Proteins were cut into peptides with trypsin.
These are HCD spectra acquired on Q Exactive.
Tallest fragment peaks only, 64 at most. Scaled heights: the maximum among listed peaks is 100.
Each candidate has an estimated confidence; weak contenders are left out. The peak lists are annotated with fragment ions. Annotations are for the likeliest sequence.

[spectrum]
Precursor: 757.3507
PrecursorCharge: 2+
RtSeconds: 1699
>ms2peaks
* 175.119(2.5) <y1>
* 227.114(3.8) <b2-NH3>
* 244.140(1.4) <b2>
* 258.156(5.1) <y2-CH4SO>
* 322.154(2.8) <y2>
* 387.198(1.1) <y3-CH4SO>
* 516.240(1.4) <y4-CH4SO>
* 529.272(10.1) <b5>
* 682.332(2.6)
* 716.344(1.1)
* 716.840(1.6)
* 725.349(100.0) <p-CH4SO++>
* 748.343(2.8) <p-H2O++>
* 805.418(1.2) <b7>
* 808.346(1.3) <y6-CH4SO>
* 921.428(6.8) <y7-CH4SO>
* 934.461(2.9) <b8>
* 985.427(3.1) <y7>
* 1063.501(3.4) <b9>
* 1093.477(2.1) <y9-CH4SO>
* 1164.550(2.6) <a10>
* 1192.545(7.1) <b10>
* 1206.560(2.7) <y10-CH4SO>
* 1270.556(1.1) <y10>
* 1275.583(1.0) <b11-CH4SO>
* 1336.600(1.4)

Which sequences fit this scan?
SRLGDLYEEEM(+15.99)R
Match confidence: 99%

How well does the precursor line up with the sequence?
Computed m/z 757.3512, giving -0.7 ppm error.

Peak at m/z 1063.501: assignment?
m/z 1063.501 is assigned as b9, that is, the first 9 residues (SRLGDLYEE), charge 1+.

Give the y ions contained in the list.
y1, y2, y7 and y10.